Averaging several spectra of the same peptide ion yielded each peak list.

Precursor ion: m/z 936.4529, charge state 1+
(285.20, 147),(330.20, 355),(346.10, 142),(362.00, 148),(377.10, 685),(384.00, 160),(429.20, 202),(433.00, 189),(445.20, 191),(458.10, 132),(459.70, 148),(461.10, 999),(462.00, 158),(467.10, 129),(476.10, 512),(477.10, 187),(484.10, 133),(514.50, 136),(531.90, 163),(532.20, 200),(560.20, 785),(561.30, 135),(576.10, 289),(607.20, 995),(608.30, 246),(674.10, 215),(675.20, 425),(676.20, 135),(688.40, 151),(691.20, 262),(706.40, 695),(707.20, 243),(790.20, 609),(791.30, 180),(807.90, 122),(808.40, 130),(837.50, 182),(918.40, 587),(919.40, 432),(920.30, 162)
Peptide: VMVMVDDK [0.99]
PTMs: none
Calculated monoisotopic mass: 935.4456 Da
Source protein: Glycine--tRNA ligase beta subunit (glyS, P00961)
Position in protein: 655-662
Order not shown by the fragments: V1-M2
Peaks accounted for:
(285.20, 147) (unknown),(330.20, 355) (b3),(346.10, 142) (unknown),(362.00, 148) (unknown),(377.10, 685) (y3),(384.00, 160) (unknown),(429.20, 202) (unknown),(433.00, 189) (unknown),(445.20, 191) (unknown),(458.10, 132) (y4-H2O),(459.70, 148) (unknown),(461.10, 999) (b4),(462.00, 158) (b4 iso1),(467.10, 129) (unknown),(476.10, 512) (y4),(477.10, 187) (y4 iso1),(484.10, 133) (unknown),(514.50, 136) (unknown),(531.90, 163) (unknown),(532.20, 200) (a5),(560.20, 785) (b5),(561.30, 135) (b5 iso1),(576.10, 289) (unknown),(607.20, 995) (y5),(608.30, 246) (y5 iso1),(674.10, 215) (unknown),(675.20, 425) (b6),(676.20, 135) (b6 iso1),(688.40, 151) (unknown),(691.20, 262) (unknown),(706.40, 695) (y6),(707.20, 243) (unknown),(790.20, 609) (b7),(791.30, 180) (b7 iso1),(807.90, 122) (unknown),(808.40, 130) (unknown),(837.50, 182) (unknown),(918.40, 587) (precursor-H2O),(919.40, 432) (unknown),(920.30, 162) (unknown)

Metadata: The sample material stems from Escherichia coli. Spectra were acquired by CID fragmentation. Fragments were measured at unit resolution, so match them within 0.5 m/z.